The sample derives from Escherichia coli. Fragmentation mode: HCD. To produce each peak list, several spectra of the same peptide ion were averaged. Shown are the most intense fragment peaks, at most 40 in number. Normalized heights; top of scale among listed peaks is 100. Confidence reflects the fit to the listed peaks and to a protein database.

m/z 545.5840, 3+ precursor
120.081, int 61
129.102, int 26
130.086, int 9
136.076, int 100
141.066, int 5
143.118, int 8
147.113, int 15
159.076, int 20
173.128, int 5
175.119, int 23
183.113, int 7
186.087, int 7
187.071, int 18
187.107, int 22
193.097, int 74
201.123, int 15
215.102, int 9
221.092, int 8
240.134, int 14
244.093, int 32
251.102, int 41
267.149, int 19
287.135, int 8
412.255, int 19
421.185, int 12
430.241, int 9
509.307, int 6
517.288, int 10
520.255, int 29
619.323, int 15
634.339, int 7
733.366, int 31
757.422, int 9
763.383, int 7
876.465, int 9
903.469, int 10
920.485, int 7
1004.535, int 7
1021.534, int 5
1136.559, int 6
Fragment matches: 147.113 is y1, 509.307 is y4, 757.422 is y6, 920.485 is y7, 1021.534 is y8, 1136.559 is y9, 221.092 is b2, 129.102 is y1-H2O, 130.086 is y1-NH3, 193.097 is a2, 120.081 is imm. F, 136.076 is imm. Y
Putative IDs:
- GYDYDTYTFYAKK: 99%
Explained intensity: 44%
Cleavages seen: 7 of 12
From protein: Inhibitor of g-type lysozyme (pliG, P76002)
Residues: 46-58